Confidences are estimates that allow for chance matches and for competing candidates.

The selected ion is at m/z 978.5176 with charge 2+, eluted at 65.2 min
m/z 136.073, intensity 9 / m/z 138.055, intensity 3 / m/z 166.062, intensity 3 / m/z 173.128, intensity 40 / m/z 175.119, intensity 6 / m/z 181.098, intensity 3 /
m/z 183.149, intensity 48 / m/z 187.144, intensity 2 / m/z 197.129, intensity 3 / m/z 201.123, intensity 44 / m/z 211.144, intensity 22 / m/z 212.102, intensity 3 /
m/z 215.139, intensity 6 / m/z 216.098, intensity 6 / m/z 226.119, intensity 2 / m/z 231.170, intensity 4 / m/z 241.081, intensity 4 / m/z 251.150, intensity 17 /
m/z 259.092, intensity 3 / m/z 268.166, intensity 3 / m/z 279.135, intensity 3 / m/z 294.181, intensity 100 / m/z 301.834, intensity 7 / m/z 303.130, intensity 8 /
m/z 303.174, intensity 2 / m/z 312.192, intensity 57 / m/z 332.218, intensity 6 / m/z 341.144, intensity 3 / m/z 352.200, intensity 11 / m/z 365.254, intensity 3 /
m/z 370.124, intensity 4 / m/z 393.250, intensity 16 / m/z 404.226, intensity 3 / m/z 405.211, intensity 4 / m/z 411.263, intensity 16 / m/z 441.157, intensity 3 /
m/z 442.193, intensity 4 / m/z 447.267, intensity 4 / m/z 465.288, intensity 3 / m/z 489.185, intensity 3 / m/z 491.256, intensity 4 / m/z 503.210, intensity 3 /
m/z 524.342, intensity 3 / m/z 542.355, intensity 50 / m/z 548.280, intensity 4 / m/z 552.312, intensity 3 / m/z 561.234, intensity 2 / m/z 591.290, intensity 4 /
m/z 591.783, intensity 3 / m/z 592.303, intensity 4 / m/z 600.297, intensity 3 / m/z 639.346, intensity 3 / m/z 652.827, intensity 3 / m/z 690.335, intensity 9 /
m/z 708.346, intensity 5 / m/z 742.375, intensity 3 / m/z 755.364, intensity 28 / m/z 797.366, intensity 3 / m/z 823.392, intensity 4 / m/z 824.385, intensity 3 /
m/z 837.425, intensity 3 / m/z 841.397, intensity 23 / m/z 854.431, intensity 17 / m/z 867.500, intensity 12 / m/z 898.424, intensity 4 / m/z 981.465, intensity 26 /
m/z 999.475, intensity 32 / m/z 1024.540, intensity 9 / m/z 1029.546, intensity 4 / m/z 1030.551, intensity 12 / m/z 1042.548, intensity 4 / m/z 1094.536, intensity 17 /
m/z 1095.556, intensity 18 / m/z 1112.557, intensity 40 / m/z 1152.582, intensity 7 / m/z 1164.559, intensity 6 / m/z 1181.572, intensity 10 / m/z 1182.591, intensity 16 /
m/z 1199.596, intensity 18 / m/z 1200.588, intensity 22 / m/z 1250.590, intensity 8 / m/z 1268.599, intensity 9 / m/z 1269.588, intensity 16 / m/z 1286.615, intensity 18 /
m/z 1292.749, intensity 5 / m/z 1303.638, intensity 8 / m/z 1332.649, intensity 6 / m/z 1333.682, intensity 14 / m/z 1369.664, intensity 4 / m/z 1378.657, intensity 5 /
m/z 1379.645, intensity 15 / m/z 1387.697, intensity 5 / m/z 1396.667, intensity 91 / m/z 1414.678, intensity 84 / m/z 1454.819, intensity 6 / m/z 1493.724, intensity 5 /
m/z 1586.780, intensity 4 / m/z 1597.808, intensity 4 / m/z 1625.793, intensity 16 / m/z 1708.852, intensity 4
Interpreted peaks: 231.170 [y2]; 332.218 [y3]; 542.355 [y5]; 251.150 [b2]; 352.200 [b3]; 552.312 [b5]; 639.346 [b6]; 841.397 [b8]; 898.424 [b9]; 999.475 [b10]; 1112.557 [b11]; 1199.596 [b12]; 600.297 [b12^2]; 1286.615 [b13]; 1414.678 [b14]; 524.342 [y5-H2O]; 1387.697 [y14-NH3]; 447.267 [b4-H2O]; 823.392 [b8-H2O]; 981.465 [b10-H2O]; 1094.536 [b11-H2O]; 1181.572 [b12-H2O]; 591.290 [b12-H2O^2]; 1268.599 [b13-H2O]; 1396.667 [b14-H2O]; 1493.724 [b15-H2O]; 1708.852 [b17-NH3]; 854.431 [b17-H2O^2]; 173.128 [int(LS-CO)]; 183.149 [int(PI-CO)]; 187.144 [int(TL-CO)]; 197.129 [int(TL-H2O)]; 201.123 [int(LS)]; 211.144 [int(PI)]; 215.139 [int(TL)]; 216.098 [int(SQ)]; 226.119 [int(QP)]; 294.181 [int(PIT-H2O)]; 303.130 [int(SSQ)]; 312.192 [int(PIT)]; 411.263 [int(PITV)]
Best hit: IHTLSSSDGTLSSQPITVL, probability 99%
Modified residues: none | Molecular formula: C84H142N22O31 | Calculated monoisotopic mass: 1955.0211 Da | Mass error: -0.2 ppm | Share of listed intensity explained: 69% | Organism: Sordaria macrospora | Measured neutral mass: 1955.021 Da | Peptide ends: one end was not made by the enzyme

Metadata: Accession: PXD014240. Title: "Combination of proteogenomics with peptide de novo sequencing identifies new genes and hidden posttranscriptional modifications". The sample analysed here came from Sordaria macrospora. Peptides were generated by digestion with trypsin.